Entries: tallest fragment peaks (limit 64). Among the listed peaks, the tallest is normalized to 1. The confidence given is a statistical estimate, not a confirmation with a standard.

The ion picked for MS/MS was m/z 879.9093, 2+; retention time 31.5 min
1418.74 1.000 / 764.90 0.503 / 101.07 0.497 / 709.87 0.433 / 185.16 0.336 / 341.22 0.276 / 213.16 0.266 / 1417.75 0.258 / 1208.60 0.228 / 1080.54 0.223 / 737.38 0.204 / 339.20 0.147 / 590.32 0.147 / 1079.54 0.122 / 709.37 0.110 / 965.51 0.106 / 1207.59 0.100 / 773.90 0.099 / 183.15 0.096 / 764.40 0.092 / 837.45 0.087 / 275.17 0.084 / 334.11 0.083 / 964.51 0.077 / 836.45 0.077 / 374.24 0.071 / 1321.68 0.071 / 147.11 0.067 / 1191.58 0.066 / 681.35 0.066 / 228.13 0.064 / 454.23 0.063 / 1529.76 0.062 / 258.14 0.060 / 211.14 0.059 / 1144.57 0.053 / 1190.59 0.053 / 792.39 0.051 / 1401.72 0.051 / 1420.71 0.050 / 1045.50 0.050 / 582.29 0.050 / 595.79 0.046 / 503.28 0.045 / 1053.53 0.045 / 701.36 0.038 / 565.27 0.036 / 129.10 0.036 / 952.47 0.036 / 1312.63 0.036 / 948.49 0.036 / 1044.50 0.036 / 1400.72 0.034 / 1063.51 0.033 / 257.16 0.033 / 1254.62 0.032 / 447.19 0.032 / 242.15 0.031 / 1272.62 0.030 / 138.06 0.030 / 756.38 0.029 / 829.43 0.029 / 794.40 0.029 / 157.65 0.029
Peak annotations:
mz,ion
147.11,y1 +K
794.40,y7
952.47,y9 +AS
1053.53,y10 +T
1312.63,y12 +MQ
334.11,b3 +AM(+15.99)D
447.19,b4 +L
129.10,y1-H2O
582.29,y11-H2O²⁺
101.07,immonium Q
Peptide: AM(+15.99)DLMQTASLNGFDTK
Confidence in the match: probable
Modified residues: oxidation on M2
Molecular formula: C73H119N19O27S2
Mass error: +4.3 ppm
Share of listed intensity explained: 12%
Cleavages seen: 6 of 15
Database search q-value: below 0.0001
Protein's organism: Cellulophaga lytica
Residues the ladder does not order: A1-D3, M5-Q6, A8-S9, L10-T15
Likely also present: LVQPIQDQVFSEVQK (2+, m/z 879.48): b2 213.16, y2 275.17, b3 341.22, y3 374.24, y4 503.28, y5 590.32, y6 737.38, y7 836.45, y8 964.51, y9 1079.54, y10 1207.59

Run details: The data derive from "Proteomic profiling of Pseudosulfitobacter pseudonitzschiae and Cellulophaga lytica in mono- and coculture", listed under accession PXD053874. Species listed for the study: Cellulophaga lytica and Pseudosulfitobacter pseudonitzschiae. The peptides result from digestion with trypsin. These are HCD spectra acquired on Orbitrap Exploris 480.